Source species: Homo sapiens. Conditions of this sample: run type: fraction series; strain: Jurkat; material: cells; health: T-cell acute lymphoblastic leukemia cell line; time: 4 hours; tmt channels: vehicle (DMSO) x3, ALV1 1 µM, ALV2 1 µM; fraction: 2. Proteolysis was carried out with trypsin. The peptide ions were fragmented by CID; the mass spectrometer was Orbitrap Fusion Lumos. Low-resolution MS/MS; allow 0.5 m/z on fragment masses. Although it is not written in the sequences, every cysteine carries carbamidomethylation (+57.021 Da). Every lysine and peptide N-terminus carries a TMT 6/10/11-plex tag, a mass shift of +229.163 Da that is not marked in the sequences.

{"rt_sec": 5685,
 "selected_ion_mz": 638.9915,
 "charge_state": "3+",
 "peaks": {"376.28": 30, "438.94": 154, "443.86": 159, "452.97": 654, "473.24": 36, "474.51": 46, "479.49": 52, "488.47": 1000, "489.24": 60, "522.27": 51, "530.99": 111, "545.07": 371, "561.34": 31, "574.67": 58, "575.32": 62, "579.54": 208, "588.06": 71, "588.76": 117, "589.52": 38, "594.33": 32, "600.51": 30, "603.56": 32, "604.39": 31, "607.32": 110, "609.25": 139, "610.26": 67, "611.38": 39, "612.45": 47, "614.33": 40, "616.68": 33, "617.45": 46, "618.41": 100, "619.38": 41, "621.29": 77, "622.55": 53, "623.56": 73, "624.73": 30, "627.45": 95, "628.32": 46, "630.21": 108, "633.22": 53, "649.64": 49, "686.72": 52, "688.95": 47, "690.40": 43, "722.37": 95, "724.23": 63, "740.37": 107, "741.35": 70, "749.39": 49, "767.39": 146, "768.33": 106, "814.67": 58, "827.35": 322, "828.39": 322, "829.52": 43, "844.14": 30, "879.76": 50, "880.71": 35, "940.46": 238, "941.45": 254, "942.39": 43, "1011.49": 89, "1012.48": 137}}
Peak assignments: y4 (522.27) | y5 +S (609.25) | y6 +M (740.37) | y7 +S (827.35) | y8 +I (940.46) | y9 +A (1011.49) | y11^2 +SH (618.41) | b5 (767.39) | b6^2 +H (452.97) | b7^2 +A (488.47) | b8^2 +I (545.07) | b9^2 +S (588.76) | y6-18 (722.37) | b9-18^2 (579.54) | y5 isotope (610.26)
Candidate: FESSSHAISMSAYLR
Certainty: 0.99
Mods: only the fixed ones | Chemical formula: C81[13C]4H132N21[15N]O26S | Calculated mass: 1913.9508 Da | Share of listed intensity explained: 52% | Cleavages seen: 8 of 14 | Neutral mass: 1913.953 Da